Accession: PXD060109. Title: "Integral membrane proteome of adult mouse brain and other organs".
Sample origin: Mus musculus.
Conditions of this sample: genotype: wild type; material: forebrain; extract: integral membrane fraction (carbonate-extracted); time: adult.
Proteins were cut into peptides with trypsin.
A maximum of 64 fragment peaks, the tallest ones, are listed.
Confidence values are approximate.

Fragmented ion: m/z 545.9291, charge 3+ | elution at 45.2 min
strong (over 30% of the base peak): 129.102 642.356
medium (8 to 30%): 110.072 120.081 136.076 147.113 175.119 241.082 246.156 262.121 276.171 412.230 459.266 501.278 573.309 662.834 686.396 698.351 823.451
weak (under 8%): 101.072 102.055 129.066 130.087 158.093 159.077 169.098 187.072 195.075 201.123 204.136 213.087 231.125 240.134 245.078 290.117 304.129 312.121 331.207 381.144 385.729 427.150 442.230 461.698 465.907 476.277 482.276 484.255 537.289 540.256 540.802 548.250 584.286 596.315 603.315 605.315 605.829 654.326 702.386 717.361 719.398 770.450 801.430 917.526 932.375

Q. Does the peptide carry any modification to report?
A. Modified: yes (cyclisation to pyroglutamate on the N-terminus).

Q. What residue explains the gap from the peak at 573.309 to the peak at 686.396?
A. Measured gap 113.087 versus residue mass 113.084: a match to leucine or isoleucine (L/I).

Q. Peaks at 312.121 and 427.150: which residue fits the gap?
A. gap=115.029; residue=aspartate (D); residue mass=115.027

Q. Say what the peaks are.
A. [(175.12, "y1 +R"), (331.21, "y3 +GV"), (459.27, "y4 +Q"), (573.31, "y5 +N"), (686.40, "y6 +L"), (823.45, "y7 +H"), (412.23, "y7²⁺"), (476.28, "y8²⁺ +K"), (540.80, "y9²⁺ +E"), (605.32, "y10²⁺ +E"), (662.83, "y11²⁺ +D"), (698.35, "y12²⁺ +A"), (465.91, "y12³⁺"), (241.08, "b2 +[Gln->pyro-Glu]-QE"), (312.12, "b3 +A"), (427.15, "b4 +D"), (158.09, "y1-NH3"), (596.32, "y10-H2O²⁺"), (654.33, "y11-NH3²⁺"), (932.38, "b8-H2O"), (213.09, "a2"), (540.26, "parent-NH3³⁺"), (101.07, "immonium Q"), (102.06, "immonium E"), (110.07, "immonium H")]

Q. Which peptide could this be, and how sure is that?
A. [Gln->pyro-Glu]-QEADEEKHLNQGVR, probability 99%